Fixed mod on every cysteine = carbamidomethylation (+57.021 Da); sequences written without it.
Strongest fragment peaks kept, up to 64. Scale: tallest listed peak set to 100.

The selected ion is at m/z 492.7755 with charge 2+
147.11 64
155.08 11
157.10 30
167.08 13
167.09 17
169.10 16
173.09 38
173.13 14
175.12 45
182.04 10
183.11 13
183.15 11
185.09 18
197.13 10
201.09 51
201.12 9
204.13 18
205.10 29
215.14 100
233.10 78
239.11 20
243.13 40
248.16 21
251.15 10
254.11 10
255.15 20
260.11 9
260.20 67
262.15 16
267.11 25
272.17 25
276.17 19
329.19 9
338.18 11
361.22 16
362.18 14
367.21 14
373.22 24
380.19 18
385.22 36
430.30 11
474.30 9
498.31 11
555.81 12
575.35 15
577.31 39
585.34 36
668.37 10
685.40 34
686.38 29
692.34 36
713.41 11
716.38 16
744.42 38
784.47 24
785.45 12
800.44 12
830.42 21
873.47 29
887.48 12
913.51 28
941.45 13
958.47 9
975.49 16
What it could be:
- AEVQT(-18.01)LVSR (0.35)
- something unlisted (0.65)
Peak identities: y1 +R 175.12, y2 +S 262.15, y3 +V 361.22, y4 +L 474.30, y6 +QT(-18.01) 685.40, y7 +V 784.47, y8 +E 913.51, b2 +AE 201.09, y6-NH3 668.37, a2 173.09

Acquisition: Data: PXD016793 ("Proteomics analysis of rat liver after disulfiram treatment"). The biological material was derived from Rattus norvegicus. The digesting enzyme was trypsin. Data were collected with HCD fragmentation on Q Exactive.